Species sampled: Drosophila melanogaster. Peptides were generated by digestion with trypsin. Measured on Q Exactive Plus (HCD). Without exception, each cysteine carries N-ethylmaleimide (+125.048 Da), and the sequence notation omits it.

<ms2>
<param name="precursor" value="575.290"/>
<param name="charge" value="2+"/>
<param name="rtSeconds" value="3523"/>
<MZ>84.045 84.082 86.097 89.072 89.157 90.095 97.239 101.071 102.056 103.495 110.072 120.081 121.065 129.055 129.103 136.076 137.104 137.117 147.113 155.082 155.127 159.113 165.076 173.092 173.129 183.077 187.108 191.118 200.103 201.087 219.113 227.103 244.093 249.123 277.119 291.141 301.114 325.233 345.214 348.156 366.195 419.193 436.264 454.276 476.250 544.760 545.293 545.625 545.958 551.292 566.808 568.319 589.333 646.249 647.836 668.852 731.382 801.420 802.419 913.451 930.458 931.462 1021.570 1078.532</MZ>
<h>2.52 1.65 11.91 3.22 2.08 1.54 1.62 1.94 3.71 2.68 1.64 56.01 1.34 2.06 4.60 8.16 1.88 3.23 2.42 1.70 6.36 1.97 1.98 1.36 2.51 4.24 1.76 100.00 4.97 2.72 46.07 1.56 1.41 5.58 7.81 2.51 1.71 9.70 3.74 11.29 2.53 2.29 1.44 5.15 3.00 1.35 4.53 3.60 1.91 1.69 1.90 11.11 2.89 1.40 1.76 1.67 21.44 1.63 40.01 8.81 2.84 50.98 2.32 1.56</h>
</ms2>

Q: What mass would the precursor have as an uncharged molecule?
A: Neutral mass = 2 × (m/z − 1.00728) = 1148.565 Da.

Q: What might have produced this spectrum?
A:
1) AFEAYNEGLK[+8.0142] 99%

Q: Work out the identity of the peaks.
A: 155.127 y(1) | 325.233 y(3) | 454.276 y(4) | 568.319 y(5) | 731.382 y(6) | 366.195 y(6)(2+) | 802.419 y(7) | 931.462 y(8) | 1078.532 y(9) | 219.113 b(2) | 348.156 b(3) | 419.193 b(4) | 137.117 y(1)-H2O | 436.264 y(4)-H2O | 551.292 y(5)-NH3 | 913.451 y(8)-H2O | 191.118 a(2) | 173.092 EA-CO internal | 183.077 EA-H2O internal | 201.087 EA internal | 244.093 NE internal | 249.123 FE-CO internal | 277.119 FE internal | 301.114 NEG internal | 84.045 imm E-H2O | 86.097 imm L/I | 102.056 imm E | 120.081 imm F | 136.076 imm Y

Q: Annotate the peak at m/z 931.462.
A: It is y(8) at m/z 931.462: the last 8 residues (EAYNEGLK), charge 1+.

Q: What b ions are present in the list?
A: b2, b3 and b4.